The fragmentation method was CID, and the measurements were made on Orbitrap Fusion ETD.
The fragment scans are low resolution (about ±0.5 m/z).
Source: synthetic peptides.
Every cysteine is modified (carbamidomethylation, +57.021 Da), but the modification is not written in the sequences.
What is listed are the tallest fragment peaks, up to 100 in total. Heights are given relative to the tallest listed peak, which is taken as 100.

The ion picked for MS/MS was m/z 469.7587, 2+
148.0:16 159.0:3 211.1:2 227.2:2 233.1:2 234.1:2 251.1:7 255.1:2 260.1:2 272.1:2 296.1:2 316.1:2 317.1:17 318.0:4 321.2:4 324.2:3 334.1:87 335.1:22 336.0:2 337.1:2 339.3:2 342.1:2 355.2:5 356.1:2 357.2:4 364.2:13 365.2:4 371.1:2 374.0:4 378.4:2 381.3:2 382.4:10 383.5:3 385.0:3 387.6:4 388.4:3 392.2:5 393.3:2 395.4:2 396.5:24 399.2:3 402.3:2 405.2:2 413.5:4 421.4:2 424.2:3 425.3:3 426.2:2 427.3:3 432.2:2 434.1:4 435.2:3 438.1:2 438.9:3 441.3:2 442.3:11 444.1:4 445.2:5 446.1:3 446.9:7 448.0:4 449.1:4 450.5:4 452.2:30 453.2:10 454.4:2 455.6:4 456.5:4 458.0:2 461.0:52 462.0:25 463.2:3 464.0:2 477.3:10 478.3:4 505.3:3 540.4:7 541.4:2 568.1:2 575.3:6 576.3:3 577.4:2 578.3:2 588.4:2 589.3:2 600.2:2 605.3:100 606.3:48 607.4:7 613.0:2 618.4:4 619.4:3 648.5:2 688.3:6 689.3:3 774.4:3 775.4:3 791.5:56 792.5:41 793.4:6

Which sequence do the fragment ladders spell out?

Precursor m/z = 469.7587, charge = 2+, neutral mass = 937.503 Da.

y series (read from the C-terminus; start 19.018, water plus a proton):
y1 148.0: +129.0 = E
y2 334.1: +186.1 = W
y4 575.3: +241.2 = possibly K/Q + L/I
y5 688.3: +113.0 = L/I
Going from the last y ion to the whole peptide (MH+): 250.2 = possibly H + L/I, or S + Y

b ions read from the N-terminal end; the starting point is a proton (1.007):
b2 251.1: +250.1 = possibly H + L/I, or S + Y
b3 364.2: +113.1 = L/I
b4 477.3: +113.1 = L/I
b5 605.3: +128.0 = K/Q
b6 791.5: +186.2 = W
Subtracting water and the last b ion from MH+: 129.0 = E

Together the steps give [gap 250.1]LL(K/Q)WE, with each open stretch written as its mass. L is written for L/I.

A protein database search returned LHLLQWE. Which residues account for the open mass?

LH accounts for the 250.1 gap (calc. 250.143).
Total: 937.502 Da calculated, 937.503 Da from the precursor.

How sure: 0.99
Matched peaks:
148.0 → y1
159.0 → immonium W
251.1 → b2
316.1 → y2-18
317.1 → y2-17
334.1 → y2
364.2 → b3
365.2 → b3 iso1
396.5 → b6^2+
444.1 → y3-18
461.0 → parent-18^2+
477.3 → b4
478.3 → b4 iso1
575.3 → y4
576.3 → y4 iso1
605.3 → b5
606.3 → b5 iso1
688.3 → y5
689.3 → y5 iso1
774.4 → b6-17
791.5 → b6